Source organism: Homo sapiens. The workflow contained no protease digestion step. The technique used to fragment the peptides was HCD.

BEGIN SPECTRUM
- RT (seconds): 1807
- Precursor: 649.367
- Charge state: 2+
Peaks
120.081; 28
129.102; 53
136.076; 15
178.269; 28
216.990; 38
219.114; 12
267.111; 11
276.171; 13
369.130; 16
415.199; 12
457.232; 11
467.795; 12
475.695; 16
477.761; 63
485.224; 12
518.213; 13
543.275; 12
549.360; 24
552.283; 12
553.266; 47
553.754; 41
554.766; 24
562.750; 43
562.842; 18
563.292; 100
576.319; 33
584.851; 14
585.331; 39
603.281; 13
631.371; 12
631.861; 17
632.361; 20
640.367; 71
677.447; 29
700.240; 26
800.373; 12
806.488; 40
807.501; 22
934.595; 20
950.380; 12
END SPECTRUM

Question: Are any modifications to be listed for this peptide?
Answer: No reportable modification.

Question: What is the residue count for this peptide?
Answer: 10 residues in total.

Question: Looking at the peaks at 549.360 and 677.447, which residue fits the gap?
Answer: A residue mass of 128.095, that of lysine (K), matches the observed gap of 128.087.

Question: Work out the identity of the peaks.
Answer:
- 549.360: y4
- 677.447: y5
- 806.488: y6
- 934.595: y7
- 467.795: y7^2
- 584.851: y9^2
- 576.319: b9^2
- 129.102: y1-H2O
- 603.281: b5-H2O
- 640.367: p-H2O^2
- 120.081: imm F

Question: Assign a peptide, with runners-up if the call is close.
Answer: ESFKEKFVRK (high, 99%)

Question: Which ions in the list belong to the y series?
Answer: y4, y5, y6, y7 and y9.